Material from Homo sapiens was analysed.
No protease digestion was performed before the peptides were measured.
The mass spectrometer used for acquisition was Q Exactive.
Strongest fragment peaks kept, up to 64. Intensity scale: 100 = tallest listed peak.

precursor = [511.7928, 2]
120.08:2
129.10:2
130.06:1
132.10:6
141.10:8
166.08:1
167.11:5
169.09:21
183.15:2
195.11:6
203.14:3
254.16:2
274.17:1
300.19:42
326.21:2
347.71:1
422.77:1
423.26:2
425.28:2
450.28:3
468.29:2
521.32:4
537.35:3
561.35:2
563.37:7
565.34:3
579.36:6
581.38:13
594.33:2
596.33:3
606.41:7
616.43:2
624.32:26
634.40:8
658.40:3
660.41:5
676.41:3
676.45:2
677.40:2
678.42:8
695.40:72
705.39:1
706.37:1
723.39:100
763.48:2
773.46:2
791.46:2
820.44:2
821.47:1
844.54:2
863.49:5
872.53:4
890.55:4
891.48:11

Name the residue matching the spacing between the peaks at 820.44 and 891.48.
The match is alanine (A): gap 71.04, residue mass 71.04.

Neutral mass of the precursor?
Taking the proton mass 1.00728 off the m/z and then multiplying by 2 gives 1021.571 Da.

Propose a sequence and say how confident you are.
RPSPWVPAL (0.99)

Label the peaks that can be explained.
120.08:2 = ?
129.10:2 = ?
130.06:1 = ?
132.10:6 = y1
141.10:8 = ?
166.08:1 = ?
167.11:5 = ?
169.09:21 = ?
183.15:2 = ?
195.11:6 = ?
203.14:3 = y2
254.16:2 = b2
274.17:1 = ?
300.19:42 = y3
326.21:2 = ?
347.71:1 = ?
422.77:1 = ?
423.26:2 = ?
425.28:2 = ?
450.28:3 = ?
468.29:2 = ?
521.32:4 = ?
537.35:3 = ?
561.35:2 = ?
563.37:7 = ?
565.34:3 = ?
579.36:6 = ?
581.38:13 = ?
594.33:2 = ?
596.33:3 = a5
606.41:7 = ?
616.43:2 = ?
624.32:26 = b5
634.40:8 = ?
658.40:3 = ?
660.41:5 = ?
676.41:3 = ?
676.45:2 = ?
677.40:2 = ?
678.42:8 = ?
695.40:72 = a6
705.39:1 = b6-H2O
706.37:1 = b6-NH3
723.39:100 = b6
763.48:2 = ?
773.46:2 = ?
791.46:2 = ?
820.44:2 = b7
821.47:1 = ?
844.54:2 = ?
863.49:5 = a8
872.53:4 = ?
890.55:4 = ?
891.48:11 = b8